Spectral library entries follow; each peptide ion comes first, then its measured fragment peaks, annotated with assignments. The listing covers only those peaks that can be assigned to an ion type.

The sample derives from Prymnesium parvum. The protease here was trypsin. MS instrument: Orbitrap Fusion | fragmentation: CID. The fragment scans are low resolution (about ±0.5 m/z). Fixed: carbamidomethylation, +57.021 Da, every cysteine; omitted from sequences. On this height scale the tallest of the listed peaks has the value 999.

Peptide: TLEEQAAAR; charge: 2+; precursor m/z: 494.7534
175.1: 101 (y1);
187.2: 439 (a2);
215.1: 309 (b2);
246.2: 129 (y2);
317.2: 171 (y3);
344.2: 104 (b3);
387.7: 77 (y7++);
388.2: 113 (y4);
444.2: 54 (y8++);
473.2: 96 (b4);
485.8: 245 (precursor-H2O++);
516.3: 123 (y5);
601.3: 46 (b5);
645.4: 274 (y6);
672.3: 50 (b6);
725.4: 30 (b7-H2O);
743.3: 64 (b7);
774.4: 999 (y7);
814.3: 42 (b8)
Certainty: high